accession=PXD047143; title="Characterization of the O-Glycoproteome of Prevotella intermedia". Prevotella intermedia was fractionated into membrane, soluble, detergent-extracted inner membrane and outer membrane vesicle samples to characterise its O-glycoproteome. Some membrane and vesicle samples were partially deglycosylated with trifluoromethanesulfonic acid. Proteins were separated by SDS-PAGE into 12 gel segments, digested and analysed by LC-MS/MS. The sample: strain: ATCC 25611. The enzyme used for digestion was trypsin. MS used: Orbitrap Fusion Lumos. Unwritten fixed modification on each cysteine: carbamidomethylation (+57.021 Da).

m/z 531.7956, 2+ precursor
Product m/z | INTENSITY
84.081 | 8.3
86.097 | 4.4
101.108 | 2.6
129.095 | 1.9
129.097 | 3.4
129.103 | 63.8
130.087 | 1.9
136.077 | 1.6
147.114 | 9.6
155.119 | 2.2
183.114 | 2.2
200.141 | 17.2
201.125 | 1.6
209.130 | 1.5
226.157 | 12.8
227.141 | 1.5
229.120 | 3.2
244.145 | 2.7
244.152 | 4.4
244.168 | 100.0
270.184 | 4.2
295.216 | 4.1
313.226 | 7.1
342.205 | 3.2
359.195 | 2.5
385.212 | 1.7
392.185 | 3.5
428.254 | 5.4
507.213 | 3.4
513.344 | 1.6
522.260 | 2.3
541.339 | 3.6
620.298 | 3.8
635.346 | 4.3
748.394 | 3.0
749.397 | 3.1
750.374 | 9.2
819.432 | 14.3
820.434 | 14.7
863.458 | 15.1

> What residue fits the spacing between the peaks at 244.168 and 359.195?
It works out to 115.027, which fits aspartate (D) (residue mass 115.027).

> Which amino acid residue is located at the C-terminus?
Lysine (K).

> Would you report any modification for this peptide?
No, nothing to report.

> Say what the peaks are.
84.081: imm(K-17)
86.097: imm(L/I)
101.108: imm(K)
129.103: y1-18
130.087: y1-17
136.077: imm(Y)
147.114: y1
183.114: b2-17
200.141: b2
201.125: int. ID-28
226.157: y2-18
227.141: y2-17
229.120: int. ID
244.168: y2
295.216: b3-18
313.226: b3
342.205: int. IDL
359.195: y3
392.185: int. DLY
428.254: b4
507.213: int. DLYD
513.344: a5
522.260: y4
541.339: b5
635.346: y5
750.374: y6
819.432: b7
820.434: b7+i
863.458: y7

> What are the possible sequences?
AKIDLYDPK
Probability correct: 99%

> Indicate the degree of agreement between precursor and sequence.
Taking 531.7951 as the calculated m/z, the error equals +0.9 ppm.

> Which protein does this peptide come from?
Energy transducer TonB (CTM59_03910, A0A2M8TMU7), residues 2 to 10; it is shared, with other genes numbering 4.

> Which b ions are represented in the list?
b2, b3, b4, b5 and b7.

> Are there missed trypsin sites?
1 missed: after K2.